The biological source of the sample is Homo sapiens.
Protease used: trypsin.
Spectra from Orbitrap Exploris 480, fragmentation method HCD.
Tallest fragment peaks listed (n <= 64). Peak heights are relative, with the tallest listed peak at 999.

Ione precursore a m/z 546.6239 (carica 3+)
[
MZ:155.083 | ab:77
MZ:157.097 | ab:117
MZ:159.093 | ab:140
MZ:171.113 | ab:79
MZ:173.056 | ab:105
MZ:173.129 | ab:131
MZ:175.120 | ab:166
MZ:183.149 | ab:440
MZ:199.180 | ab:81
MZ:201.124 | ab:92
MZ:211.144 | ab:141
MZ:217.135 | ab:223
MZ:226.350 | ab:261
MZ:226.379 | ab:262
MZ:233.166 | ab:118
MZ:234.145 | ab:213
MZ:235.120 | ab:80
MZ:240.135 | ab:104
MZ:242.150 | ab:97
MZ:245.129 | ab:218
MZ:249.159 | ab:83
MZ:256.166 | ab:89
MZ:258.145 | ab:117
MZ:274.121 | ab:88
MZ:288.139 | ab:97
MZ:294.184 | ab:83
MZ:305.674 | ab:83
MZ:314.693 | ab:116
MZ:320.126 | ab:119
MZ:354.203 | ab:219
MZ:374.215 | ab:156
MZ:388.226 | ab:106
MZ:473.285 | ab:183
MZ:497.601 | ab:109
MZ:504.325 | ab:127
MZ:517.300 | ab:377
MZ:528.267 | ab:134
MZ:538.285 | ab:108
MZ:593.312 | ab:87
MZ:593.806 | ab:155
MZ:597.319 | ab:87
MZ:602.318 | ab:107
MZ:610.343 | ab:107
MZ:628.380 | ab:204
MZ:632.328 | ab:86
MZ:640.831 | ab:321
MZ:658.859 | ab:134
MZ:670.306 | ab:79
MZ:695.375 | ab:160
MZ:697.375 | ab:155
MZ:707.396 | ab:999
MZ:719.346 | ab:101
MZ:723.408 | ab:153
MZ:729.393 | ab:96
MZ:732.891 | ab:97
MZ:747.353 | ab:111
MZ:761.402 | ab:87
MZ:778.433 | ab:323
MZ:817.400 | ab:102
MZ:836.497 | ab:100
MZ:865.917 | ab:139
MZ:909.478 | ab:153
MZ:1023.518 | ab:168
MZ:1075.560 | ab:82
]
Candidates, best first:
* FPLSGLNMAPHVAQR: 99%
Mods: none
Molecular formula: C73H116N22O19S
Error: -0.6 ppm
Bonds covered: 12 of 14
Protein match: Ubiquitin carboxyl-terminal hydrolase 43 (USP43, Q70EL4)
Residues: 608-622
Taxon: Homo sapiens
Precursor neutral mass: 1636.850 Da
Residues the ladder does not order: G5-L6, A13-Q14
Matched peaks: 175.12: y1; 217.14: a2; 240.14: int(LSG-18); 245.13: b2; 258.15: int(LSG); 305.67: y5^2; 354.20: y6^2; 374.22: y3; 473.29: y4; 497.60: y14^3; 593.31: y5-17; 597.32: y11^2; 610.34: y5; 640.83: y12^2; 697.38: y13^2; 707.40: y6; 729.39: b7; 761.40: y7-17; 778.43: y7; 909.48: y8; 1023.52: y9